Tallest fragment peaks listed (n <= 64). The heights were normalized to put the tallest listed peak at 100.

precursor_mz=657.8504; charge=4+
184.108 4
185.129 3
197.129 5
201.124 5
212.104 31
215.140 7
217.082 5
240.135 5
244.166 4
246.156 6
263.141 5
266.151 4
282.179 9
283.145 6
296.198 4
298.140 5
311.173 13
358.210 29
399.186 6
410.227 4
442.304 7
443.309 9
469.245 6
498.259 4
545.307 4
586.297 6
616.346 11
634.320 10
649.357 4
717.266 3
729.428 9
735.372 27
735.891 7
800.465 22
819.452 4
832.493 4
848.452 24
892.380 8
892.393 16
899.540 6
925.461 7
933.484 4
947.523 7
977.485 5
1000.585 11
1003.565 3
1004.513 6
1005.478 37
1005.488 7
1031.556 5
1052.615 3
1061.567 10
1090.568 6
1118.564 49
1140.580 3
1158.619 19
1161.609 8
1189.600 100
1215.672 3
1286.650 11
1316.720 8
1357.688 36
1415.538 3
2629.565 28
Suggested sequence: HDGREPAEILAPALPNVLTFEPNK
Est. probability: 0.99
Formula: C118H186N32O36 | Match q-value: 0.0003 | From protein: Ferritin-like domain-containing protein (SRIMR7_27815, A0ABY3Z868) | Species: Streptomyces rimosus | Precursor neutral mass: 2627.372 Da | Order taken from the database: H1-E8, F20-E21, P22-K24
Peaks accounted for:
184.108,int(PN-CO)
185.129,int(LA)
197.129,int(LT-H2O)
212.104,int(PN)
215.140,int(LT)
240.135,int(APA)
298.140,int(EPA)
311.173,int(PNV)
358.210,y3
469.245,y4-H2O
586.297,b11-H2O^2+
634.320,y5
735.372,y6
735.891,b14^2+
848.452,y7
892.393,b8
947.523,y8
977.485,a9
1005.478,b9
1061.567,y9
1090.568,a10
1118.564,b10
1158.619,y10
1161.609,a11
1189.600,b11
1286.650,b12
1357.688,b13

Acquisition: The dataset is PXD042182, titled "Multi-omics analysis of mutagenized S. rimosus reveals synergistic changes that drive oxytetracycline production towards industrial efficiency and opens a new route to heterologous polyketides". Species sampled: Streptomyces rimosus subsp. rimosus. Conditions of this sample: material: cells. The peptides result from digestion with trypsin. Spectra were acquired on Q Exactive HF. The software merged each recognised isotope cluster into one peak at charge 1.